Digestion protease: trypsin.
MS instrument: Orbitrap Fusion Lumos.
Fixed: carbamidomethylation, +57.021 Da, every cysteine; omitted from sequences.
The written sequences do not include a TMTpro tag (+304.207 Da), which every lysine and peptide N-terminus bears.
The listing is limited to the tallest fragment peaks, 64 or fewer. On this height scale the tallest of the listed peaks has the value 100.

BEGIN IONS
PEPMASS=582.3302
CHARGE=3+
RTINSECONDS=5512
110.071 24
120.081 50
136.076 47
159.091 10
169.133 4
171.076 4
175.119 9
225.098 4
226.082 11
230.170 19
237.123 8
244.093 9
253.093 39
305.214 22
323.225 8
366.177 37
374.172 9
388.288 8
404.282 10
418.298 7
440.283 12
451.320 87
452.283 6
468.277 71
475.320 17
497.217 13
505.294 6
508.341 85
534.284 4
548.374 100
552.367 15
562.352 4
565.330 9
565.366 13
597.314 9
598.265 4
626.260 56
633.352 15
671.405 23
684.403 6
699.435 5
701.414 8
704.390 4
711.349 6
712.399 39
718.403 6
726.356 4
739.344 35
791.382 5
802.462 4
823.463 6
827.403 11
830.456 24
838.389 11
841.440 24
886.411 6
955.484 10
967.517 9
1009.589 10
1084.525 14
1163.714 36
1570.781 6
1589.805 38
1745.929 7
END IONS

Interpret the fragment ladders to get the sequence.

The neutral mass of the precursor (m/z 582.3302, 3+) is 1743.969 Da.

b series, reading in from the N-terminus, initial value a proton (1.007):
b1 468.277: +467.270 = Y with the terminal +304.21
b2 565.330: +97.053 = P
b3 712.399: +147.069 = F
b4 841.440: +129.041 = E
b5 955.484: +114.044 = N
b6 1084.525: +129.041 = E
From the final b ion to the whole peptide (MH+ minus water): 642.44 = an unread stretch

These singly charged ions give only part of the sequence: YPFENE<642.44>.

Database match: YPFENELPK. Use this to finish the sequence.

642.44: LPK[TMTpro], 642.439 by calculation
Total: 1743.969 Da calculated, 1743.969 Da from the precursor.

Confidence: very strong
Peak identities: 120.08 [immonium F], 136.08 [immonium Y], 305.21 [tag ion], 374.17 [int(PFE)], 440.28 [a1], 451.32 [y1], 468.28 [b1], 548.37 [y2], 565.33 [b2], 684.40 [a3], 712.40 [b3], 841.44 [b4], 955.48 [b5], 1084.53 [b6]